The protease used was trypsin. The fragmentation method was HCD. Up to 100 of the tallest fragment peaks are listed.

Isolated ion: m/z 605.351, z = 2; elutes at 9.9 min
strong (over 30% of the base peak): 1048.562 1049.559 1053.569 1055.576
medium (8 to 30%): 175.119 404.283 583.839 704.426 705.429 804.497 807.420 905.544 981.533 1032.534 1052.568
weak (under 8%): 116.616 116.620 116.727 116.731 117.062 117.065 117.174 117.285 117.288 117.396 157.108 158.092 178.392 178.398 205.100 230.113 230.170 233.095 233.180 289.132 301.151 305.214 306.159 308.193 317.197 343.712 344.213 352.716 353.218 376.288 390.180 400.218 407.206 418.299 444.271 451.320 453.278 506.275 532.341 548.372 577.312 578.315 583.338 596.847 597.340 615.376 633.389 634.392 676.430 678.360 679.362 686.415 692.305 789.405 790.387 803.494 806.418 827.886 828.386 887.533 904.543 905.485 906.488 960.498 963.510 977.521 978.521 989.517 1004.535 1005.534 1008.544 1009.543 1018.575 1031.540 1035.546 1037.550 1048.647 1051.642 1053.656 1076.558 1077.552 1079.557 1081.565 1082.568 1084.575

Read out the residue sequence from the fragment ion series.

Precursor m/z = 605.351, charge = 2+, neutral mass = 1208.687 Da.

y ladder (C-terminus first), start = water + proton (19.018):
y1 175.119: +156.101 = R
y2 306.159: +131.040 = M
y3 407.206: +101.047 = T
y4 506.275: +99.069 = V
y5 577.312: +71.037 = A
y6 678.360: +101.048 = T
y7 806.418: +128.058 = Q
The gap from the last y ion to the whole peptide (MH+) is 403.28, which corresponds to V with the terminal +304.21

Reading from the N-terminal end, the b series starts at a proton (1.007):
b1 404.283: +403.276 = V with the terminal +304.21
b2 532.341: +128.058 = Q
b3 633.389: +101.048 = T
b4 704.426: +71.037 = A
b5 803.494: +99.068 = V
b6 904.543: +101.049 = T
Delta (MH+ - H2O - last b): 287.14 = perhaps M + R, or T + W (order unknown)

[+304.2071]-VQTAVTMR is the matched peptide, and its calculated mass is 1208.687 Da.

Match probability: 99%
What each peak is:
- y1-H2O, 157.108
- y1-NH3, 158.092
- y1, 175.119
- y2-NH3, 289.132
- cleaved tag, 305.214
- y2, 306.159
- a1, 376.288
- y3-NH3, 390.180
- b1, 404.283
- y3, 407.206
- y4, 506.275
- b2, 532.341
- y5, 577.312
- b3-H2O, 615.376
- b3, 633.389
- a4, 676.430
- y6, 678.360
- b4-H2O, 686.415
- b4, 704.426
- b5, 803.494
- y7, 806.418
- b6, 904.543